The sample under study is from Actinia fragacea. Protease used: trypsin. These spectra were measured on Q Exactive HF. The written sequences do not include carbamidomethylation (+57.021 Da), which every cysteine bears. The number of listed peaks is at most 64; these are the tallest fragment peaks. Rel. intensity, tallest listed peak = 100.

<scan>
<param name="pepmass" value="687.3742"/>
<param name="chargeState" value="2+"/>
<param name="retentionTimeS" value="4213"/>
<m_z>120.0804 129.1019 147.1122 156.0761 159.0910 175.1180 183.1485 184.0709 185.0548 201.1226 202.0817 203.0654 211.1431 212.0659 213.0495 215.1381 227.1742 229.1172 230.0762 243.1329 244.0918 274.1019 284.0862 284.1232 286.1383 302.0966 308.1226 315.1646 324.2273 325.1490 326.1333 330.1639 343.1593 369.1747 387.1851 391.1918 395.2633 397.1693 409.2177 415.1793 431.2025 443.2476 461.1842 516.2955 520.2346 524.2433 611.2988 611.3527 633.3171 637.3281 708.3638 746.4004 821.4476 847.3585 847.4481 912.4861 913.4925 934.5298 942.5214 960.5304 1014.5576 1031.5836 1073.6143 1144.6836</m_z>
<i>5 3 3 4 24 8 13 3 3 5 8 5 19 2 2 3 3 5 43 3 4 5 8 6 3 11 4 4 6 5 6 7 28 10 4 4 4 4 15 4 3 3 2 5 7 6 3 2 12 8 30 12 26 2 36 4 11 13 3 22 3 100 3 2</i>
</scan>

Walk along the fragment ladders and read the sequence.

Converting the precursor at m/z 687.3742 (2+) to neutral mass gives 1372.734 Da.

We read the y series from the C-terminus, starting from water plus a proton (19.018):
y1 175.1180: +156.1002 = R
y3 409.2177: +234.0997 = a gap, perhaps A + Y, or F + S, or H + P
y4 524.2433: +115.0256 = D
y5 637.3281: +113.0848 = L/I
y6 708.3638: +71.0357 = A
y7 821.4476: +113.0838 = L/I
y8 934.5298: +113.0822 = L/I
y9 1031.5836: +97.0538 = P
From the final y ion to the full peptide (MH+): 342.16 = residues left unassigned

b series | from N-terminus | start H+ (1.007):
b2 230.0762: +229.0689 = a gap, perhaps D + N
b3 343.1593: +113.0831 = L/I

The steps fix [gap 229.0689]LPLLALD[gap 234.0997]R, where a mass stands for residues that they leave open. Each L may be isoleucine.

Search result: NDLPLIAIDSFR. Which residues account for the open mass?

ND weighs 229.070, for the gap of 229.0689.
SF weighs 234.100, for the gap of 234.0997.
Its calculated mass is 1372.735 Da, and the precursor gives 1372.734.

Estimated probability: 99%
Identified fragments: immonium F at 120.0804; y1 at 175.1180; int. LP-CO at 183.1485; int. DS-H2O at 185.0548; int. DL-CO at 201.1226; a2 at 202.0817; int. DS at 203.0654; int. LP at 211.1431; b2-H2O at 212.0659; b2-NH3 at 213.0495; int. LI at 227.1742; int. DL at 229.1172; b2 at 230.0762; a3 at 315.1646; int. LPL at 324.2273; b3-H2O at 325.1490; b3-NH3 at 326.1333; b3 at 343.1593; int. AIDS at 387.1851; int. PLIA at 395.2633; y3 at 409.2177; y9++ at 516.2955; y4 at 524.2433; y5 at 637.3281; y6 at 708.3638; y7 at 821.4476; y8 at 934.5298; y9-NH3 at 1014.5576; y9 at 1031.5836